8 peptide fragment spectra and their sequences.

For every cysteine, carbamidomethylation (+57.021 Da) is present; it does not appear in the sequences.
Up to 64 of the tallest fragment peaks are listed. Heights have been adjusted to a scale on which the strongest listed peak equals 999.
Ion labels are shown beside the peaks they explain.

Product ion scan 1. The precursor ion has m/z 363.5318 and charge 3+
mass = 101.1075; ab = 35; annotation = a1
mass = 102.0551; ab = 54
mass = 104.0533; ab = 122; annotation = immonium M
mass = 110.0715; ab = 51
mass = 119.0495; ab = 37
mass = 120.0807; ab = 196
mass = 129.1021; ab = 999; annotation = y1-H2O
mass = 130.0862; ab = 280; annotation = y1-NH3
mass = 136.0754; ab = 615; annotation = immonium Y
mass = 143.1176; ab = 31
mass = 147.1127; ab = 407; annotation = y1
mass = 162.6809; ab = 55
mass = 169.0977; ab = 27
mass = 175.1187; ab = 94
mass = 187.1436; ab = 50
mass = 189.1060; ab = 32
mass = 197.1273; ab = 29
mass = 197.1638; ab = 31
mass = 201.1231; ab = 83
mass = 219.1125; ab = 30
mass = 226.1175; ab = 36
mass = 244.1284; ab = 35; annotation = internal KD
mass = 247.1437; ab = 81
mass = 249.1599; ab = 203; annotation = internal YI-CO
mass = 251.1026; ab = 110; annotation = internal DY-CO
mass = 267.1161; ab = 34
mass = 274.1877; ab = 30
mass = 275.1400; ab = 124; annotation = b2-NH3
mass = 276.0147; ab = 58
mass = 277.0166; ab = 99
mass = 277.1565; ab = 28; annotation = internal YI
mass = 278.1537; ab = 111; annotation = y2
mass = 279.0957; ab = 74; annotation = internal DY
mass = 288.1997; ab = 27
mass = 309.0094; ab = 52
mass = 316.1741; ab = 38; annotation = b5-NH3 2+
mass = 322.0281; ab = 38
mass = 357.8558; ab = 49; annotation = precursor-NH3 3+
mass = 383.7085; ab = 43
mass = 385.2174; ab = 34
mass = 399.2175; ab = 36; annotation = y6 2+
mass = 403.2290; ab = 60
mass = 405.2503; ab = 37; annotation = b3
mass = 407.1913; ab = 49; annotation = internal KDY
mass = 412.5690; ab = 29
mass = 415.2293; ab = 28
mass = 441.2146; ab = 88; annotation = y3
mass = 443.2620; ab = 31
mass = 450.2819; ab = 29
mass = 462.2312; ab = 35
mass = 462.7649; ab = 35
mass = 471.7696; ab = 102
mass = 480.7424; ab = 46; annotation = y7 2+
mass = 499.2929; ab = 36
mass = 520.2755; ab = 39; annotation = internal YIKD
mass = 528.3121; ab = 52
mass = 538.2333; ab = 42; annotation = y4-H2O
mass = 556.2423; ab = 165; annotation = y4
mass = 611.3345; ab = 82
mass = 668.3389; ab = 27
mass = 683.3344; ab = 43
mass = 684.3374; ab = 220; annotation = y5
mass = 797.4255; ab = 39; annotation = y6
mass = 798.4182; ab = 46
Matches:
1. KYIKDYMK, 0.99
Molecular formula: C51H81N11O13S
Bonds covered: 7 of 7
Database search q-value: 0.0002
Order taken from the database: none

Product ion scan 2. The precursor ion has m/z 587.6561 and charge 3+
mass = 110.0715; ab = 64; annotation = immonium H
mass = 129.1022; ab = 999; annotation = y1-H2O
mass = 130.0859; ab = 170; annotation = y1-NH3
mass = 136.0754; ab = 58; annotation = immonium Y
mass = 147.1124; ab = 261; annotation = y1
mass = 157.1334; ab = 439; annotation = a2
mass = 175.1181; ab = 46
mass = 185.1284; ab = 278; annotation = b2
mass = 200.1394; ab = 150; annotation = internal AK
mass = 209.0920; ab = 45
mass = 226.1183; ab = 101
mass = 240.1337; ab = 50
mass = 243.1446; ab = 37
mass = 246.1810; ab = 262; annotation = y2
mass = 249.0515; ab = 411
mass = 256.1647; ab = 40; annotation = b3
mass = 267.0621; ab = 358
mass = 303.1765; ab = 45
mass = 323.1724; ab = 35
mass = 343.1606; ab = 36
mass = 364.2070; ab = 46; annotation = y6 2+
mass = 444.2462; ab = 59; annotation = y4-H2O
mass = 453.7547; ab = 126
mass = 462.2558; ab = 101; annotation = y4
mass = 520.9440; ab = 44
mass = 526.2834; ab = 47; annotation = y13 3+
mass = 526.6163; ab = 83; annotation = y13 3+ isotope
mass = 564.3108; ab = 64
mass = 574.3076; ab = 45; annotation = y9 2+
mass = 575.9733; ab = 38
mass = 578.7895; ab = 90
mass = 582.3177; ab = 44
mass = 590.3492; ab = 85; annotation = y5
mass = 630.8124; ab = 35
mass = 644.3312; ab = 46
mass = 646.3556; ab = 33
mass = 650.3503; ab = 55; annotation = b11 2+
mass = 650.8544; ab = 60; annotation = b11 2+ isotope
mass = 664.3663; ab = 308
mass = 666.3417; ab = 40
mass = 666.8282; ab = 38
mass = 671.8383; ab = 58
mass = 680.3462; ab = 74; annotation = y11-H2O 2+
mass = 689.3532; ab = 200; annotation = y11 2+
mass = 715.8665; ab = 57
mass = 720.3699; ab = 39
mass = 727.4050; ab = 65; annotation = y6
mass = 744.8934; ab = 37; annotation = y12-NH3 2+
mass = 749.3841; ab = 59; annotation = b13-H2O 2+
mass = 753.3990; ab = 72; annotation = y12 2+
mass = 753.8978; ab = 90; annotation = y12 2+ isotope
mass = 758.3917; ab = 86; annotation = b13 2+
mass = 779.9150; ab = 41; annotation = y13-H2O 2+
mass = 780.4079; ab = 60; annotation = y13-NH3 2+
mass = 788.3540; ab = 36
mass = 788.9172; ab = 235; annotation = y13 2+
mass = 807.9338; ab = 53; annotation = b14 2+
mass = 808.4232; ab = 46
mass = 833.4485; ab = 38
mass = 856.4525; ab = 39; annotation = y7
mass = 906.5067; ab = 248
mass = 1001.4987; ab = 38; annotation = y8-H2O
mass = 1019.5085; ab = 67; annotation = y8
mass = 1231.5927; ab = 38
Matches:
1. ALAKTEKYEHKSEVK, 0.99
Molecular formula: C78H129N21O25
Bonds covered: 11 of 14
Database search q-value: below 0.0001
Protein: Nucleolar protein 58 (NOP58, Q9Y2X3)
Order taken from the database: A1-L2, T5-E6, S12-E13

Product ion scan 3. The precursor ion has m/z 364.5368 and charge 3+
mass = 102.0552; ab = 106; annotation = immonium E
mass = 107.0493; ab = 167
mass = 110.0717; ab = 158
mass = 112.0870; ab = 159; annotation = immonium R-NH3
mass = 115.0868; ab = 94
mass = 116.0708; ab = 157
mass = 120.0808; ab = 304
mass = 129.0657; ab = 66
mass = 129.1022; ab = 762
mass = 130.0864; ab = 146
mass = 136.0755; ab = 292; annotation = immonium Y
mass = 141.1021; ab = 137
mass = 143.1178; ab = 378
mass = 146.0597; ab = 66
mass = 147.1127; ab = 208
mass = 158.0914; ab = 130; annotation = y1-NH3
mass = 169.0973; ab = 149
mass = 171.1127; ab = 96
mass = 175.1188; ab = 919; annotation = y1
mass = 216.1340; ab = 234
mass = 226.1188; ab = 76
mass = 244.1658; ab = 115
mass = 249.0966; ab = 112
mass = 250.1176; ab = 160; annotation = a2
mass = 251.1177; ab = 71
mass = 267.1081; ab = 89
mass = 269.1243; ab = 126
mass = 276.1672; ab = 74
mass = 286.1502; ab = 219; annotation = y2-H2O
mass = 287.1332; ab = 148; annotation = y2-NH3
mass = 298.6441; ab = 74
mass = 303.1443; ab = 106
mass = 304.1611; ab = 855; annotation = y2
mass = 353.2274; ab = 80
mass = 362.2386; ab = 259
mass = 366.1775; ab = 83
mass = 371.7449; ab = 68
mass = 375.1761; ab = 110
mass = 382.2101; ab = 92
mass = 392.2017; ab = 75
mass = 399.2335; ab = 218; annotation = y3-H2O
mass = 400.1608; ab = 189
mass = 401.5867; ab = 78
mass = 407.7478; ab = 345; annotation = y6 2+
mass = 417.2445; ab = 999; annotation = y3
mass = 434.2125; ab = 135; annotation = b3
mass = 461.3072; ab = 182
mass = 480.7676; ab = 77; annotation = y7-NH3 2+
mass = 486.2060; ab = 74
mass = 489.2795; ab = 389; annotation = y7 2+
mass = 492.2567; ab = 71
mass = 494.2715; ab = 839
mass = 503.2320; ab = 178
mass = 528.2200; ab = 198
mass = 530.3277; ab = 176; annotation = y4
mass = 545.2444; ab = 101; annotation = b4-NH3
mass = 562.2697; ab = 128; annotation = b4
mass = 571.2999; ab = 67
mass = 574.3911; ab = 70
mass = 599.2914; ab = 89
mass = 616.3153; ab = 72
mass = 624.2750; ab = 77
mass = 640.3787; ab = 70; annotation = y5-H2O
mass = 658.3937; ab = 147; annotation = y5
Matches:
1. NYRQLLER, 0.99
Molecular formula: C47H78N16O14
Bonds covered: 7 of 7
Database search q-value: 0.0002
Protein: Surfeit locus protein 6 (SURF6, O75683)
Order taken from the database: none

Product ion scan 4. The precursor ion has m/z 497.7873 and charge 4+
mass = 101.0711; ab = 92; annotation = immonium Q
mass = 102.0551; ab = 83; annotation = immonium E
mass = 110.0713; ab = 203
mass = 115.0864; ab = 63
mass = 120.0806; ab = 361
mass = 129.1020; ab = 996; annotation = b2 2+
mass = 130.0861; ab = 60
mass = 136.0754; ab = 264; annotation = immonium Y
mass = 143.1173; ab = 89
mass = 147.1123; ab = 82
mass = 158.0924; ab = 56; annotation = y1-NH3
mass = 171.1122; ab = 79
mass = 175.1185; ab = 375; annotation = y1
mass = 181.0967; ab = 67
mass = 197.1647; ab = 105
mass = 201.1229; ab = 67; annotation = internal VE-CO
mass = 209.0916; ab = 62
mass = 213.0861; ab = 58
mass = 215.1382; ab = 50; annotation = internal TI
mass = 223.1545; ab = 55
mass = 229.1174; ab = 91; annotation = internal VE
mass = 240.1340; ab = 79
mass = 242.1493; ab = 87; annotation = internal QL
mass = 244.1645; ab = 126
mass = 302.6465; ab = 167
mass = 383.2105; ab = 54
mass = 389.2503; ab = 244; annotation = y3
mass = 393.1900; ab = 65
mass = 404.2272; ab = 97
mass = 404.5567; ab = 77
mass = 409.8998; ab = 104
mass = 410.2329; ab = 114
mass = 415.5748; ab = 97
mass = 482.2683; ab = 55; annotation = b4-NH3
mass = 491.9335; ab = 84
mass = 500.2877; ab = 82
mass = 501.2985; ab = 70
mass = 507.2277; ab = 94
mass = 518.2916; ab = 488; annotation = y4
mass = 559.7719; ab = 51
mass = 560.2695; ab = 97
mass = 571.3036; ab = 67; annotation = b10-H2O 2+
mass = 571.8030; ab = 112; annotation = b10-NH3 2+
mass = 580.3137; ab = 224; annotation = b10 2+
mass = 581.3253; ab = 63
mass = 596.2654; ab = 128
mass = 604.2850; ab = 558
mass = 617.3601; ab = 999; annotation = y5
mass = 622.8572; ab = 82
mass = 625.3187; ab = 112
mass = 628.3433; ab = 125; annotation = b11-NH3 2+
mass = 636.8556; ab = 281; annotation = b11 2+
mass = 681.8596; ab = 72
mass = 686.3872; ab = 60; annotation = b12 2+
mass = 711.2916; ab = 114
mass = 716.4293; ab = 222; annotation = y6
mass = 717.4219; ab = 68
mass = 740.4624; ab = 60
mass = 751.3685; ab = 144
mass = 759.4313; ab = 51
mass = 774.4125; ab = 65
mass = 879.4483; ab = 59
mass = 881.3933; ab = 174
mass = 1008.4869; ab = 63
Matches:
1. KKNQPGKYSQLVVETIR, 0.90
Molecular formula: C88H150N26O26
Bonds covered: 7 of 16
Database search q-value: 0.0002
Protein: Histone H1.10 (H1-10, Q92522)
Order taken from the database: N3-Q10, T15-I16

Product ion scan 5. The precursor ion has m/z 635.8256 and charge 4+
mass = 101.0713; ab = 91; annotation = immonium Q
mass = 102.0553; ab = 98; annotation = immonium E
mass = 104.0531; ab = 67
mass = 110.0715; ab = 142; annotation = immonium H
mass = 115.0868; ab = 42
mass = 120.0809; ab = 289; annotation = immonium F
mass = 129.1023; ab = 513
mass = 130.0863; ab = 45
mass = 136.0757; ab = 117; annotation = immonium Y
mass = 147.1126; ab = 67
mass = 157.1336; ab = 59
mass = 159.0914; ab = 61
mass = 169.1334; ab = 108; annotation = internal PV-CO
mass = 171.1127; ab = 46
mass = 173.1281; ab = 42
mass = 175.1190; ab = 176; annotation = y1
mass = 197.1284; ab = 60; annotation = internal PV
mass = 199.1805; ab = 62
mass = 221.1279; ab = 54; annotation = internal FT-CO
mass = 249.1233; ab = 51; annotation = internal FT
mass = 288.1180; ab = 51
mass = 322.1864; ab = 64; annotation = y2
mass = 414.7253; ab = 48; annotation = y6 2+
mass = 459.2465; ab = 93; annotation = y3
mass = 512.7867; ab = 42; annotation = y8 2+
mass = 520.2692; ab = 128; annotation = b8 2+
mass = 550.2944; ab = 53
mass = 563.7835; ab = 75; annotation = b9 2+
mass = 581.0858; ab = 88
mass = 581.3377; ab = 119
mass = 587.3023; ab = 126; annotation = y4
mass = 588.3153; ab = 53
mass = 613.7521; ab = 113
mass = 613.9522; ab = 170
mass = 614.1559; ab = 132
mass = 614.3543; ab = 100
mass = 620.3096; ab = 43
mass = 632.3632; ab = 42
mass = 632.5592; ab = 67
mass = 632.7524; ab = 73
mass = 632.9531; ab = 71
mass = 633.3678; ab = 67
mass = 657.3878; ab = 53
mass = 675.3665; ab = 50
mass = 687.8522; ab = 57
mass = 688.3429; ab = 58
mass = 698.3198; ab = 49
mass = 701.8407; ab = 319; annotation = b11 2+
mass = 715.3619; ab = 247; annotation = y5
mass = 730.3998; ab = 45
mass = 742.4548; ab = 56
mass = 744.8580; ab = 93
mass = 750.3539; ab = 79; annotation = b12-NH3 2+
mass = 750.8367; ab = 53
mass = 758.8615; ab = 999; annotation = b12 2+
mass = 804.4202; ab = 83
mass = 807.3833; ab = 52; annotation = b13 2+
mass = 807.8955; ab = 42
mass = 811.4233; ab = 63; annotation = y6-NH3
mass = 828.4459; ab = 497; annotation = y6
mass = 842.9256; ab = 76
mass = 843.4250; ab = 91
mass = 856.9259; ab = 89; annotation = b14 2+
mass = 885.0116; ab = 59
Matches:
1. LRFTYRSDSFENPVLQQHFR, 0.99
Molecular formula: C115H170N34O32
Bonds covered: 11 of 19
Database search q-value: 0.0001
Protein: X-ray repair cross-complementing protein 6 (XRCC6, P12956)
Order taken from the database: L1-D8, F10-E11

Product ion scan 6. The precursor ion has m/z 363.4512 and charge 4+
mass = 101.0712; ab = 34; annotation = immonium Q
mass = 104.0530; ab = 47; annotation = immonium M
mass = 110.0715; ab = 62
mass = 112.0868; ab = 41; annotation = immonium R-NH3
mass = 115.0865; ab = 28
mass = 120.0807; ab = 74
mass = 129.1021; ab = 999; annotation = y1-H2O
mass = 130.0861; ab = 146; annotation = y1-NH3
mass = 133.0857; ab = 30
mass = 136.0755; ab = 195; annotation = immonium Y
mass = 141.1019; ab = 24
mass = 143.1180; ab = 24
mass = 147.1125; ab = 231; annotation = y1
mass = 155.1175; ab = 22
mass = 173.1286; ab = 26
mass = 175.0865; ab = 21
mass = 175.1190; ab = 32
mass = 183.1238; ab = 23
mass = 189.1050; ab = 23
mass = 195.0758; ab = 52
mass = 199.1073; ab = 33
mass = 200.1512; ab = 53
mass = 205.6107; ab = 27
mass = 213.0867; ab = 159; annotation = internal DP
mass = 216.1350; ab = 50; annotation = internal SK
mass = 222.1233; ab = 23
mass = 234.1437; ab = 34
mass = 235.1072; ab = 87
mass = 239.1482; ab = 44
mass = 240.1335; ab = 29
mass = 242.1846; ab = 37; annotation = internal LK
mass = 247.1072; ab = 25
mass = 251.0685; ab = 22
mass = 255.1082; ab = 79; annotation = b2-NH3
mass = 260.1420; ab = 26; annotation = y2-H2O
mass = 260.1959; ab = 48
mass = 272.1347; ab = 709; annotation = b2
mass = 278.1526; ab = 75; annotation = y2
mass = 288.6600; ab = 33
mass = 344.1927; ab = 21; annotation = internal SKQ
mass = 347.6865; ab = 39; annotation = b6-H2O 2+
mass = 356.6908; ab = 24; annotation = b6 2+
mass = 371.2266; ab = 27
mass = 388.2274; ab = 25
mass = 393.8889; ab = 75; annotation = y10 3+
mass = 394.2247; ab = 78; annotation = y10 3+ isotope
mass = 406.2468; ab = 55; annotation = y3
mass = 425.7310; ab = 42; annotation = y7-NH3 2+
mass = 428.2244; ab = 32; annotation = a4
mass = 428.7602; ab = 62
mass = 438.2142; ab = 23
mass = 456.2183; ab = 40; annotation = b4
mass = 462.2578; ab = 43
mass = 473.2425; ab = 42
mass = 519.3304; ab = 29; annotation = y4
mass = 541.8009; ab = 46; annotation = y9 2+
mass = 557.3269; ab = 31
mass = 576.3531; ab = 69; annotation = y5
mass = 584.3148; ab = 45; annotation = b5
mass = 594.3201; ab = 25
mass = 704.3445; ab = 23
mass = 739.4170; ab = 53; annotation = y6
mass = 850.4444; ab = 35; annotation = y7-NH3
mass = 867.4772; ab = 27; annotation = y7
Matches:
1. RDPSKQYGLKMK, 0.99
Molecular formula: C63H107N19O18S
Bonds covered: 10 of 11
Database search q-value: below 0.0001
Protein: Proliferation-associated protein 2G4 (PA2G4, Q9UQ80)
Order taken from the database: R1-D2

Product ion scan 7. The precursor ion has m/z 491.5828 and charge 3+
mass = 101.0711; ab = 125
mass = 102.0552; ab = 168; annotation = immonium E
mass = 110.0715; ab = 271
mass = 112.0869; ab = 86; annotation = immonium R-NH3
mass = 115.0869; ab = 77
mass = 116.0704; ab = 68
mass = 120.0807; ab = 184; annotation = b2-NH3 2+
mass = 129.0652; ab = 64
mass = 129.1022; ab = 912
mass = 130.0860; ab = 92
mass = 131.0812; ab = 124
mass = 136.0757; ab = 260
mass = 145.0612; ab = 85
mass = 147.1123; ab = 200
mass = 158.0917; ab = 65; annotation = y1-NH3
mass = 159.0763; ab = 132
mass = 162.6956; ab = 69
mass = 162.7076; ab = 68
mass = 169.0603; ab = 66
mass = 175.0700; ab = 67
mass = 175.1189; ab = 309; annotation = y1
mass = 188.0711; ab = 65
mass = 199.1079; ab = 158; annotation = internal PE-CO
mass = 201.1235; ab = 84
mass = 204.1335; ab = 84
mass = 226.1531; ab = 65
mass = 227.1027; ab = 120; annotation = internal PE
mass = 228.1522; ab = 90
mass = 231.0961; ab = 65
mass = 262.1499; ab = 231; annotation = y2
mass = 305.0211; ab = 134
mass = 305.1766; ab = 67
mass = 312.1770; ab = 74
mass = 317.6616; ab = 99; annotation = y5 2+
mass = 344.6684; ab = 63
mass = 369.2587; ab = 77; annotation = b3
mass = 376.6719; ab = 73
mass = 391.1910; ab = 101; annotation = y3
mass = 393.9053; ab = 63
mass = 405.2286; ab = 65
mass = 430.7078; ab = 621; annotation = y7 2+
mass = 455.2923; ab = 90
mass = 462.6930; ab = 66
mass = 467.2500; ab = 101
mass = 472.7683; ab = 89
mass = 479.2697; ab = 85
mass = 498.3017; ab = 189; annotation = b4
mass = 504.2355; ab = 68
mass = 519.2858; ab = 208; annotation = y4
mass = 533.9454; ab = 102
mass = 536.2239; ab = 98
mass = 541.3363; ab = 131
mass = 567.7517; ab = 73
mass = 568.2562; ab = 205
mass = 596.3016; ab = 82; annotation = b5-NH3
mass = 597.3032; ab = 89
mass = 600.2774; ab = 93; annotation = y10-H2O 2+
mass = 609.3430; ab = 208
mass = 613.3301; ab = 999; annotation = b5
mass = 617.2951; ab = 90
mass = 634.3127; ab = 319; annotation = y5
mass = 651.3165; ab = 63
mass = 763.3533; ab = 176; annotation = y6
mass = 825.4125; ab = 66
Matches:
1. RVIEDPEDKESR, 0.99
Molecular formula: C60H101N19O24
Bonds covered: 9 of 11
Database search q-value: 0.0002
Protein: tRNA (guanine(37)-N(1))-methyltransferase (TRMT5, Q32P41)
Order taken from the database: R1-I3

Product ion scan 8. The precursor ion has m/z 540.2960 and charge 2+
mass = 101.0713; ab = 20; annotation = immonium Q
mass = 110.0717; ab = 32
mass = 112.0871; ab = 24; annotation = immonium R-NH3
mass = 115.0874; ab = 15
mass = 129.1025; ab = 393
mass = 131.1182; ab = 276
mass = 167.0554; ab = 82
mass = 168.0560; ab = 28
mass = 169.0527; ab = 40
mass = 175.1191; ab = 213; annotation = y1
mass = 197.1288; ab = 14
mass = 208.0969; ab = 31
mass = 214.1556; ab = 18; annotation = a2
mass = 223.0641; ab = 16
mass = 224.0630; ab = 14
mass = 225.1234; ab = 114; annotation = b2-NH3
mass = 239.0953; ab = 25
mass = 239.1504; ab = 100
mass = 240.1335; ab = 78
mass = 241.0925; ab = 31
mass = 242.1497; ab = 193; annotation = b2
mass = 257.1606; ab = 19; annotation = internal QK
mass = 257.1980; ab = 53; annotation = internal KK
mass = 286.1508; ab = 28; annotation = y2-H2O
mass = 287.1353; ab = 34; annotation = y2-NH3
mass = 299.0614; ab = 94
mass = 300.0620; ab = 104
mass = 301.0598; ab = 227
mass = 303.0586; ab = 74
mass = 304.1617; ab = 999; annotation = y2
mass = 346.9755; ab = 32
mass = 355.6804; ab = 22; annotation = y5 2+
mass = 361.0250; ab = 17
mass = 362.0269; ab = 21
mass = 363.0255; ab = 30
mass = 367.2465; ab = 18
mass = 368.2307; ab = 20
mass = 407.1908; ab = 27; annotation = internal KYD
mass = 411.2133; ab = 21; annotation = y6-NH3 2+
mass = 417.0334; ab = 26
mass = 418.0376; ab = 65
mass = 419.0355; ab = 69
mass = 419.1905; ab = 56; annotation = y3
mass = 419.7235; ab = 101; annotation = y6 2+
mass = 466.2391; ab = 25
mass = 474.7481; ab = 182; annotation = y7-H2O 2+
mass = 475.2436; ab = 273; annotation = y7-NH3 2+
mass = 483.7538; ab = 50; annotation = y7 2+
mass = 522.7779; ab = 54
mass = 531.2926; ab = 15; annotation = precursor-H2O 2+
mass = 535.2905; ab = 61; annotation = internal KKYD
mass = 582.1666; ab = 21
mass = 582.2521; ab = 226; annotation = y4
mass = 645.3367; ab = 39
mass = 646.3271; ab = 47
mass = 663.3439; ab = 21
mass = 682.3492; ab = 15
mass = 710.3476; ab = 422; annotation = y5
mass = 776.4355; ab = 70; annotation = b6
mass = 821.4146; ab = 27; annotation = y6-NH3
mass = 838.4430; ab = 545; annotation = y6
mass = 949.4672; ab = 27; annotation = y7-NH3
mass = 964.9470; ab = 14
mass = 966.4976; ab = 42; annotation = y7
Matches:
1. IQKKYDER, 0.99
Molecular formula: C47H78N14O15
Bonds covered: 7 of 7
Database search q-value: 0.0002
Protein: Small ribosomal subunit protein eS8 (RPS8, P62241)
Order taken from the database: none

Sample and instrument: Sample: Homo sapiens. Protein cleavage by trypsin. Instrument: Orbitrap Exploris 240; fragmentation: HCD.